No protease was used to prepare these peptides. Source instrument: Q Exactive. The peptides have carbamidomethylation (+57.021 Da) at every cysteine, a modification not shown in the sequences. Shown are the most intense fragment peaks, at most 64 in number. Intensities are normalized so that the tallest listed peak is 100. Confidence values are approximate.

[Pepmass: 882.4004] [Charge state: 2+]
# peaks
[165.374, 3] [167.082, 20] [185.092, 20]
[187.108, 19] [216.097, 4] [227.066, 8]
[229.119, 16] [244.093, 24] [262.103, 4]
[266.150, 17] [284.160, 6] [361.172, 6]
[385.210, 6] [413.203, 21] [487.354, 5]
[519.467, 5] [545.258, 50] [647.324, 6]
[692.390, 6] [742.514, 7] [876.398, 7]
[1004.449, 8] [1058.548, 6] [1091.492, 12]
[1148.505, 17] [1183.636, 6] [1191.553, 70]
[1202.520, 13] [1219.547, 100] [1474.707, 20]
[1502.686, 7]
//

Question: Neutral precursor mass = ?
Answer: The m/z less the proton mass (1.00728), all multiplied by 2, is 1762.786 Da.

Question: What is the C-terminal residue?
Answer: Residue: asparagine (N).

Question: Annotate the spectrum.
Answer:
262.10,y2
361.17,y3
545.26,y5
216.10,b2
876.40,b7
1091.49,b10
1148.51,b11
1219.55,b12
1502.69,b15
244.09,y2-H2O
1202.52,b12-NH3
1191.55,a12
1474.71,a15
167.08,PS-H2O internal
185.09,PS internal
187.11,SV internal
229.12,VE internal
266.15,PSV-H2O internal
284.16,PSV internal
413.20,PSVE internal

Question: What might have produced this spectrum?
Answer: TNNQDFRGSAGAPSVEN
Match confidence: 0.99
Next best: nothing close

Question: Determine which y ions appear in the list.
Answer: y2, y3 and y5.

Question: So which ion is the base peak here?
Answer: What appears at m/z 1219.547 is b12, namely the first 12 residues (TNNQDFRGSAGA), charge 1+.